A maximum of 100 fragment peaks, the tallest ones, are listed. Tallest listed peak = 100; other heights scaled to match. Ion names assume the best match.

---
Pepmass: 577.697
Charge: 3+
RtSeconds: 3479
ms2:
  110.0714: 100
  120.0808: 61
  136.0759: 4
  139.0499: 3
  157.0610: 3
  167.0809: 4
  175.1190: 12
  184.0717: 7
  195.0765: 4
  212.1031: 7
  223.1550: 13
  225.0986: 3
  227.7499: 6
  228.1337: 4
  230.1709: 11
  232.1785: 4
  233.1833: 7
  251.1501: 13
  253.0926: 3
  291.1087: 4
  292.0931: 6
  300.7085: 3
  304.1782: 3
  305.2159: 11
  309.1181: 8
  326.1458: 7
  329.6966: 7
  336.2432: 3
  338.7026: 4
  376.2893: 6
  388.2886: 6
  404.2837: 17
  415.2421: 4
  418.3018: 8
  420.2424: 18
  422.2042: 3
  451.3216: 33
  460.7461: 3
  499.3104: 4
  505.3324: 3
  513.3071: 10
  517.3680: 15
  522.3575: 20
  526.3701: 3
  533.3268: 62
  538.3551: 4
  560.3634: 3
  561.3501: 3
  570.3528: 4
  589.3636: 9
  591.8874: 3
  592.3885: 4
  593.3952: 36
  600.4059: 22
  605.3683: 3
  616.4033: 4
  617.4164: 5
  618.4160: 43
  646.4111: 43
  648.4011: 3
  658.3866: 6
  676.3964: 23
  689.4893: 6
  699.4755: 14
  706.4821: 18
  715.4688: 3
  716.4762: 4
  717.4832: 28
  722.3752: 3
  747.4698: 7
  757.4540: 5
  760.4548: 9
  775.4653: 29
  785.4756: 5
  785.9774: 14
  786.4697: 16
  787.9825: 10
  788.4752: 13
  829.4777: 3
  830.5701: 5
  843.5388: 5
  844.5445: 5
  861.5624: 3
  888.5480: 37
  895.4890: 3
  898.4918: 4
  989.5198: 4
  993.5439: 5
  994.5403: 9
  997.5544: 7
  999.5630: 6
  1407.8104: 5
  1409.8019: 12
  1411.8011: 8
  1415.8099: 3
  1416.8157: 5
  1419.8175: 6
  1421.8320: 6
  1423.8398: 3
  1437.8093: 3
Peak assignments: y1 (451.3216), y2 (522.3575), y3 (593.3952), y4 (706.4821), y5 (843.5388), b1 (418.3018), b3 (589.3636), b4 (676.3964), b5 (775.4653), b6 (888.5480), b7^2 (513.3071), b9^2 (605.3683), y2-NH3 (505.3324), b4-H2O (658.3866), b5-H2O (757.4540), a4 (648.4011), a5 (747.4698), Imm-H (110.0714), whole tag (305.2159), y5 iso1 (844.5445)
Best hit: [TMTpro]-LGNSVLHLAAK[TMTpro], probability 99%
Modifications: a TMTpro tag on the N-terminus and a TMTpro tag on K11 | Molecular formula: C66[13C]14H137N17[15N]4O20 | Calculated monoisotopic mass: 1730.0700 Da | Measured neutral mass: 1730.069 Da | Residues the ladder does not order: G2-N3

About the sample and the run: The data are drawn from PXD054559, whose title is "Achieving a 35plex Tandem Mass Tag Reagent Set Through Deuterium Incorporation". Sample from Homo sapiens. Experimental condition: material: cells. Peptides were produced with trypsin as the protease. Fragmentation = HCD.